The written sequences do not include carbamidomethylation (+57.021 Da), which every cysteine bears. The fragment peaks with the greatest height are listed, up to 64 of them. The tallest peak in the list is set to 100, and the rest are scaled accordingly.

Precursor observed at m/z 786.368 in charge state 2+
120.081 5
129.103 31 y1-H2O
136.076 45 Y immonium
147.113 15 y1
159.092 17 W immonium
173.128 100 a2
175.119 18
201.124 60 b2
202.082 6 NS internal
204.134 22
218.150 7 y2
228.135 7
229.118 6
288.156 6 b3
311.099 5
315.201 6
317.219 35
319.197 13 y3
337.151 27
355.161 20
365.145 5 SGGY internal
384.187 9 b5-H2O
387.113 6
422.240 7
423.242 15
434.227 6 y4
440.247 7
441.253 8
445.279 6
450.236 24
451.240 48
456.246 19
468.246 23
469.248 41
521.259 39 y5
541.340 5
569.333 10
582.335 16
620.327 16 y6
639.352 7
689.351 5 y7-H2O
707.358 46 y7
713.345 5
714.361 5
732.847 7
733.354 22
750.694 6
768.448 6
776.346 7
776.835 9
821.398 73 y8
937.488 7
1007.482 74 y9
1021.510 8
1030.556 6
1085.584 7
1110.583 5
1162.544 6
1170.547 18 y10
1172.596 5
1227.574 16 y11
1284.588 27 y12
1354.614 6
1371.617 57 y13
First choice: SLSGGYWNSVSDTAK
Estimated probability: 99%
Modified residues: none
Chemical formula: C68H102N18O25
Explained intensity: 57%
Neutral mass: 1570.721 Da

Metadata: The sample is from Homo sapiens. Sample conditions: run type: fraction series; strain: MHCC97H; material: cells; health: hepatocellular carcinoma; method: Q Exactive, data-dependent LC-MS/MS; fraction: fraction 5. The fragmentation method was HCD.